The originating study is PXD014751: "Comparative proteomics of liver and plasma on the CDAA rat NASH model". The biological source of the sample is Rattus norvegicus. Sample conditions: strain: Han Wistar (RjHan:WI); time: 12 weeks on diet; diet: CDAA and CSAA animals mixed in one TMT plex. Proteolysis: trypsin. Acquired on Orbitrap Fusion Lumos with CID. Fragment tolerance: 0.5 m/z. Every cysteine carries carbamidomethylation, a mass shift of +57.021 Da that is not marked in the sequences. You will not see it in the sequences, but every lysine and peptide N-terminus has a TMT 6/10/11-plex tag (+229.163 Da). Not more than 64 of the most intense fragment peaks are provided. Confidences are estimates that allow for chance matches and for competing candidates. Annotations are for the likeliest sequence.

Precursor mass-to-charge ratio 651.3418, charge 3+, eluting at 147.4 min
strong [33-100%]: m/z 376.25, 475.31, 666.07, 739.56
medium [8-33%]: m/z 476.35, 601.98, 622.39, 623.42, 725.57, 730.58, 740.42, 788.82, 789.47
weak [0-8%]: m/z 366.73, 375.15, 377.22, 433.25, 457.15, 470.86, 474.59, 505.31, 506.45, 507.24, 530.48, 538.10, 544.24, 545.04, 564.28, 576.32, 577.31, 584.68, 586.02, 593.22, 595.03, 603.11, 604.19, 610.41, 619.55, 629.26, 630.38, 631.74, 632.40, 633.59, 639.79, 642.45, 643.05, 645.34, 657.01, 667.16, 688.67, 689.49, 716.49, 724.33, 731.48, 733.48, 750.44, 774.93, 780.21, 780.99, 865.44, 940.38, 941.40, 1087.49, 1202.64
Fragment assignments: [(376.25, "y1"), (377.22, "y1 iso1"), (433.25, "y5++"), (470.86, "b6++"), (475.31, "y2"), (476.35, "y2 iso1"), (544.24, "b7++"), (601.98, "b8++"), (622.39, "y3"), (666.07, "b9++"), (730.58, "b10-H2O++"), (733.48, "y4-NH3"), (739.56, "b10++"), (750.44, "y4"), (788.82, "b11++"), (865.44, "y5"), (940.38, "b6"), (941.40, "b6 iso1"), (1087.49, "b7"), (1202.64, "b8")]
Putative peptide: HLTDEDFDQFVK (0.99)
Formula: C83[13C]8H136N18[15N]2O27; Error: -2.9 ppm; Bond coverage: 6 of 11; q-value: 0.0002; Protein match: Protein disulfide-isomerase A5 (Pdia5, Q5I0H9); Location: 278-289; Measured neutral mass: 1951.004 Da